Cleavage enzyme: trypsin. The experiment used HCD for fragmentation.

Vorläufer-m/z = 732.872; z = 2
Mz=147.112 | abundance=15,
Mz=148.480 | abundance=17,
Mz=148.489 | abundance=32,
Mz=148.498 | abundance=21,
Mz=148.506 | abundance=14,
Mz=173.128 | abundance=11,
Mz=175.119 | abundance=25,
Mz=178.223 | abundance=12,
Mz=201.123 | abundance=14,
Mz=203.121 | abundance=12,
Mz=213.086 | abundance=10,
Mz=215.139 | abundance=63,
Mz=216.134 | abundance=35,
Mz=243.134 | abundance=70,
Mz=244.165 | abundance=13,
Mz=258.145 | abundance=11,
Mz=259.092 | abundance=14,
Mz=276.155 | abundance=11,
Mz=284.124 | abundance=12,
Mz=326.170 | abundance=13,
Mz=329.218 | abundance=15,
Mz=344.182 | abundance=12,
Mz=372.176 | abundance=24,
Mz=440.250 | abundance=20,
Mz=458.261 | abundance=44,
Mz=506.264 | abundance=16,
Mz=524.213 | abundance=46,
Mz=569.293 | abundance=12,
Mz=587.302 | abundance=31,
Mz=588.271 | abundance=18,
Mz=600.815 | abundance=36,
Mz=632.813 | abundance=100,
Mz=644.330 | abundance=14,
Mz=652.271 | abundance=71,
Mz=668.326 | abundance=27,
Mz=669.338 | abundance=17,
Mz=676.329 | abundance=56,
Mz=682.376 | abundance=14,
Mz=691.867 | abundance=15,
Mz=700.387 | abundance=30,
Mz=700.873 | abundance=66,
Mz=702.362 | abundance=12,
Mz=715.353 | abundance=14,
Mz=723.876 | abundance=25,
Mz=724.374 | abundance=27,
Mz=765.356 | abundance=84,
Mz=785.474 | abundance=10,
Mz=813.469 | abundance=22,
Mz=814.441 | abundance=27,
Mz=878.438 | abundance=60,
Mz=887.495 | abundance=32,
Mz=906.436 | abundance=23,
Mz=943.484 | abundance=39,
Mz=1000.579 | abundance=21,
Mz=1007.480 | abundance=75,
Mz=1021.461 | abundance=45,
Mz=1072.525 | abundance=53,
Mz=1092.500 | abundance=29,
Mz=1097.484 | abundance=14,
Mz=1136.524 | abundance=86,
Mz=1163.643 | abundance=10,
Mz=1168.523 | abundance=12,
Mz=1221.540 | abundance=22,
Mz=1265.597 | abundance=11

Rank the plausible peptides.
  LSKEELIQSM(+15.99)DR | 0.99

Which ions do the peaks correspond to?
175.12 → y1
524.21 → y4
652.27 → y5
765.36 → y6
878.44 → y7
1007.48 → y8
1136.52 → y9
632.81 → y10++
676.33 → y11++
201.12 → b2
329.22 → b3
458.26 → b4
587.30 → b5
700.39 → b6
813.47 → b7
588.27 → y5-CH4SO
814.44 → y7-CH4SO
943.48 → y8-CH4SO
1072.53 → y9-CH4SO
600.82 → y10-CH4SO++
644.33 → y11-CH4SO++
440.25 → b4-H2O
569.29 → b5-H2O
682.38 → b6-H2O
173.13 → a2
785.47 → a7
700.87 → parent-CH4SO++
215.14 → int EL-CO
216.13 → int SK
243.13 → int EL
258.15 → int KE
259.09 → int EE
372.18 → int EEL

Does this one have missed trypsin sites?
1, located after K3.

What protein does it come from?
Nuclear receptor corepressor 1 (Ncor1, Q60974), residues 176 to 187.

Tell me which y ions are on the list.
y1, y4, y5, y6, y7, y8, y9, y10 and y11.

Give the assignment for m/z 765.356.
m/z 765.356 is labelled y6, which refers to the last 6 residues (IQSMDR), charge 1+.